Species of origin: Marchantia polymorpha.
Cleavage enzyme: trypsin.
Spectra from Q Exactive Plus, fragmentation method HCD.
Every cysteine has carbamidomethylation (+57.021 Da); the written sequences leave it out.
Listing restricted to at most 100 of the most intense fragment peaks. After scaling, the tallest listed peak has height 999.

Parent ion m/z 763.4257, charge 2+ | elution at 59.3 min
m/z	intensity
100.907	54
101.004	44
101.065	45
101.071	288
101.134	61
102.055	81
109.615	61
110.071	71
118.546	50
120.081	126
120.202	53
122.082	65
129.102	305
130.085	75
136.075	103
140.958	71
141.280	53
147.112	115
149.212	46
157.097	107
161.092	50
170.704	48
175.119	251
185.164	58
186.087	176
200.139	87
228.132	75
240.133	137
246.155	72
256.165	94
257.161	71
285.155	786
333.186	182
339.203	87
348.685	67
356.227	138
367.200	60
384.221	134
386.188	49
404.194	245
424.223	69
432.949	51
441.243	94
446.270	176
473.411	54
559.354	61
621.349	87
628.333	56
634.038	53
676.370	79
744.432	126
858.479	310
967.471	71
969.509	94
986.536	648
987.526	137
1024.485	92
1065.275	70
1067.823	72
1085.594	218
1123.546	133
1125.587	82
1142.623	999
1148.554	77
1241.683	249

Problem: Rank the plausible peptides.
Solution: VGQVGVQNGQLLSAR, 99%

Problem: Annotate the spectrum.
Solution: 1142.623: y11+; 285.155: b3+; 986.536: y9+; 858.479: y8+; 129.102: a2+; 101.071: Imm-Q; 175.119: y1+; 1241.683: y12+; 1085.594: y10+; 333.186: y3+; 186.087: int. GQ; 446.270: y4+; 356.227: a4+; 384.221: b4+; 744.432: y7+; 157.097: b2+; 441.243: b5+; 969.509: y9-NH3+; 256.165: int. VGV; 200.139: int. QV-CO; 621.349: y12++; 1125.587: y11-NH3+; 676.370: y13-H2O++; 228.132: int. QV; 246.155: y2+; 257.161: a3+; 559.354: y5+; 367.200: b4-NH3+

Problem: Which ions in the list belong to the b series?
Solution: b2, b3, b4 and b5.

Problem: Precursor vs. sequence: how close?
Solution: The m/z should be 763.4259 in theory, so the error is -0.3 ppm.

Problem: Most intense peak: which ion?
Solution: m/z 1142.623 corresponds to y11+, i.e. the last 11 residues (GVQNGQLLSAR), charge 1+.